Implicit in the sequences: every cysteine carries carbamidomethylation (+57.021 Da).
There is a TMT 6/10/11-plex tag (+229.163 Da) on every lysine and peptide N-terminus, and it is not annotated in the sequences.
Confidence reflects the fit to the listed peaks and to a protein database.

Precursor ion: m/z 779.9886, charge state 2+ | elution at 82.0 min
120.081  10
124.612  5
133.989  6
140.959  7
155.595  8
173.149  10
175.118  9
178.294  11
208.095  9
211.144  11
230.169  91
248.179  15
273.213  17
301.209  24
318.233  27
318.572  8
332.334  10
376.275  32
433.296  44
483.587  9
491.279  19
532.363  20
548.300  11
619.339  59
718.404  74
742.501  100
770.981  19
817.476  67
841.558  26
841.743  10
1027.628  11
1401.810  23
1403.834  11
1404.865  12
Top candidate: AW(kyn)GAVVPLVGK - probable, 90%
Mods: oxidation to kynurenine on W2 | Formula: C68[13C]8H125N15[15N]2O17 | Calculated mass: 1557.9648 Da | Error: -1.4 ppm | Explained intensity: 76% | Cleavages seen: 9 of 10 | Precursor neutral mass: 1557.963 Da | Order not shown by the fragments: P7-L8
Labelled peaks: 742.501 (y5); 230.169 (cleaved tag); 718.404 (b5); 817.476 (b6); 619.339 (b4); 433.296 (y2); 376.275 (y1); 841.558 (y6); 301.209 (b1); 532.363 (y3); 491.279 (b2); 770.981 (p-H2O^2); 273.213 (a1); 548.300 (b3); 1027.628 (b8); 211.144 (internal PL)

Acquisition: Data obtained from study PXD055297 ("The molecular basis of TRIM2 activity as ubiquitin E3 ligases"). Species in the dataset: Homo sapiens and Mus musculus. Conditions of this sample: method: TMT isobaric labelling, high pH reversed-phase fractionation, nanoLC-MS/MS DDA; fraction: fraction 7. The enzyme used for digestion was trypsin. Peptides were fragmented with HCD.